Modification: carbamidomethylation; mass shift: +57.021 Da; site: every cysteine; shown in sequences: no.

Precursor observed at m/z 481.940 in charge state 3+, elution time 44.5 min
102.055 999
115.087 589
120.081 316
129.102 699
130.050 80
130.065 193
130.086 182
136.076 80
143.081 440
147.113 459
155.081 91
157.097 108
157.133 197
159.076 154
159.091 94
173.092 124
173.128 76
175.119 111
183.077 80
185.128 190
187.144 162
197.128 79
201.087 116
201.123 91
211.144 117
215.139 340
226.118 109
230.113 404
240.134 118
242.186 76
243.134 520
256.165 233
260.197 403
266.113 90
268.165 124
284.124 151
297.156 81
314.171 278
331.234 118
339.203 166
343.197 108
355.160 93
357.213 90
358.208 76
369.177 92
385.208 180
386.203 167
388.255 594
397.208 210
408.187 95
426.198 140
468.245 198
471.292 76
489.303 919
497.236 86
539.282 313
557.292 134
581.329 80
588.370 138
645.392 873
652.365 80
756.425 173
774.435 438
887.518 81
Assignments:
| m/z | ion |
|---|---|
| 147.113 | y1 +K |
| 260.197 | y2 +L |
| 331.234 | y3 +A |
| 388.255 | y4 +G |
| 489.303 | y5 +T |
| 588.370 | y6 +V |
| 645.392 | y7 +G |
| 774.435 | y8 +E |
| 887.518 | y9 +L |
| 143.081 | b2 +AA |
| 256.165 | b3 +L |
| 385.208 | b4 +E |
| 557.292 | b6 +AT |
| 129.102 | y1-H2O |
| 130.086 | y1-NH3 |
| 242.186 | y2-H2O |
| 471.292 | y5-H2O |
| 756.425 | y8-H2O |
| 539.282 | b6-H2O |
| 652.365 | b7-H2O |
| 115.087 | a2 |
| 357.213 | a4 |
| 155.081 | int AT-H2O |
| 157.097 | int GV |
| 157.133 | int AL-CO |
| 159.076 | int TG |
| 173.092 | int AT |
| 173.128 | int VT-CO |
| 183.077 | int EA-H2O |
| 185.128 | int AL |
| 187.144 | int TL-CO |
| 197.128 | int TL-H2O |
| 201.087 | int EA |
| 201.123 | int VT |
| 215.139 | int TL |
| 230.113 | int TGA |
| 243.134 | int LE |
| 314.171 | int ALE |
| 343.197 | int TGAL |
| 102.055 | imm(E) |
Best match: AALEATLEGVTGALK, 0.99
Modifications: none; Formula: C63H110N16O22; Share of listed intensity explained: 79%; Backbone bonds with an ion: 12 of 14; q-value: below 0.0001; Source protein: DNA-binding protein HU-alpha (hupA, B6ENB2); Protein positions: 23-37; Organism: Aliivibrio salmonicida; Order not shown by the fragments: A5-T6

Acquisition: Sample from Aliivibrio salmonicida LFI1238. Recorded for this sample: strain: LFI1238; medium: minimal medium with 1% beta-chitin as sole carbon source; time: mid-exponential phase. Enzyme used for proteolysis: trypsin. The measurements used Q Exactive as the mass spectrometer and HCD for fragmentation.